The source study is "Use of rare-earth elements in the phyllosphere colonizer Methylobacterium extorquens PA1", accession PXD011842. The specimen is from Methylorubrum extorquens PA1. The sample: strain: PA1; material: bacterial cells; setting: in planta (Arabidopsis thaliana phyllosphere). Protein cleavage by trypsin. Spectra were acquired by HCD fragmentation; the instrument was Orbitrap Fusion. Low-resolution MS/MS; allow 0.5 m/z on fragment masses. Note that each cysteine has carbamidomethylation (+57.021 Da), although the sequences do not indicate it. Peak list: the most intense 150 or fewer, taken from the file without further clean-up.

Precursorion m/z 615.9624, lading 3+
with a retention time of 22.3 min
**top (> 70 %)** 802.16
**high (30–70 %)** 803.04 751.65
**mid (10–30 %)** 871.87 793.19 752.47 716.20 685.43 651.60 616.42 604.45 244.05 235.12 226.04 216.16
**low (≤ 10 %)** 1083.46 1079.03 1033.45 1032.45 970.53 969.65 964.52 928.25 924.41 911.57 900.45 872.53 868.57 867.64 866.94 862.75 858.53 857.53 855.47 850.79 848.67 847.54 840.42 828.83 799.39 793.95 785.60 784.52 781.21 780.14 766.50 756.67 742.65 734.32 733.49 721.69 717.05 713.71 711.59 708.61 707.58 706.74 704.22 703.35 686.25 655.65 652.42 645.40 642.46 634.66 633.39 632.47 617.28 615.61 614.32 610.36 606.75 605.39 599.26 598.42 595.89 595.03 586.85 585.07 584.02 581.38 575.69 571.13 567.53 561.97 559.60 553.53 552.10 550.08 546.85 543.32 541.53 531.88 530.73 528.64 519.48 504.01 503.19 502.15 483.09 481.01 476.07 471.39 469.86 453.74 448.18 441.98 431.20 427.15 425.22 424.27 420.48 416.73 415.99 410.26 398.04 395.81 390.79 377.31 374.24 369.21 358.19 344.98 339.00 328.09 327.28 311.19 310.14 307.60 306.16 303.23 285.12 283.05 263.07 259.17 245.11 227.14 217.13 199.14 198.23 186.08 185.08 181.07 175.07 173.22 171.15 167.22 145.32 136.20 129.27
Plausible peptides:
* NETAELRGGAGSAEEQAR: 0.99
Modifications: none
Calculated mass: 1844.8613 Da
Precursor mass error: +2.2 ppm
Bonds covered: 11 of 17
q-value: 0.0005
Precursor neutral mass: 1844.865 Da
Fragment ions: y16 2+ = 802.16, y15 2+ = 751.65, y13 2+ = 651.60, y14 2+ = 716.20, y6-H2O = 685.43, a2 = 216.16, b2 = 244.05, b2-H2O = 226.04, y16-H2O 2+ = 793.19, y5 = 632.47, y4 = 503.19, y6 = 703.35, y3 = 374.24, y6-H2O iso1 = 686.25, y8 = 847.54, y11 = 1032.45, y1 = 175.07, y4 iso1 = 504.01, y5 iso1 = 633.39, y6 iso1 = 704.22